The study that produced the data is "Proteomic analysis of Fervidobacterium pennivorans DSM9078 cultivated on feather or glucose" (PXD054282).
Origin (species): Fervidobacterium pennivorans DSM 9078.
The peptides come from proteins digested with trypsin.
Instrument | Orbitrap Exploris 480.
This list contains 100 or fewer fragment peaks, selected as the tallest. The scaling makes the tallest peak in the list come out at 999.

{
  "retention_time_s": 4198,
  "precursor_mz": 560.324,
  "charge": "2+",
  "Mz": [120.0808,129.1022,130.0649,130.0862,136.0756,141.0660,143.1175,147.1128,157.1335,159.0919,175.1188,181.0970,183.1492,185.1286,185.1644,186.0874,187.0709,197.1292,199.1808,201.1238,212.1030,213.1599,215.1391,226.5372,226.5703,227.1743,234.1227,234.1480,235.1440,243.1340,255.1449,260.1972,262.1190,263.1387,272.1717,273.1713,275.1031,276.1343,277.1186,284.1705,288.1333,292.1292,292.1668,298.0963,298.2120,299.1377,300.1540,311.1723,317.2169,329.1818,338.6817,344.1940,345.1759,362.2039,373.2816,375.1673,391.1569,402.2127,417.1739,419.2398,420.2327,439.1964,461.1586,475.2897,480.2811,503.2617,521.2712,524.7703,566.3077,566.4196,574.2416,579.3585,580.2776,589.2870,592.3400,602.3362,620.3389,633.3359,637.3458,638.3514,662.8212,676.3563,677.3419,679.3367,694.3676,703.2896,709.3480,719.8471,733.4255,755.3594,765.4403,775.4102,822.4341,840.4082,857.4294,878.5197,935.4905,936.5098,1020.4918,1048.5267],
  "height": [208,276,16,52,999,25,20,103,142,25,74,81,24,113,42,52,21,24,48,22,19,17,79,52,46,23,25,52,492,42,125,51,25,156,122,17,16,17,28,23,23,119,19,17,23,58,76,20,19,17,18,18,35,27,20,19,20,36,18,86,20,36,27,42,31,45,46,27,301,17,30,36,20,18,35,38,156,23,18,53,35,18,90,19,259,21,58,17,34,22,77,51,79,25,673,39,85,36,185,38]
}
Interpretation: ALLLNDYGLK, 65%; else ALILNDYGLK, 30%
Leucine and isoleucine cannot be told apart here.
Assignments, assuming the first: y1-H2O (129.1022), y1-NH3 (130.0862), Y immonium (136.0756), y1 (147.1128), a2 (157.1335), b2 (185.1286), y2 (260.1972), b3 (298.2120), y3 (317.2169), y4 (480.2811), y6 (709.3480), y7 (822.4341)
Likely interfering peptide: VYYQFFPR (2+, m/z 560.28): y1 (175.1188), b2 (263.1387), y2 (272.1717), y3 (419.2398), y4 (566.3077), y5 (694.3676), y6 (857.4294), y7 (1020.4918)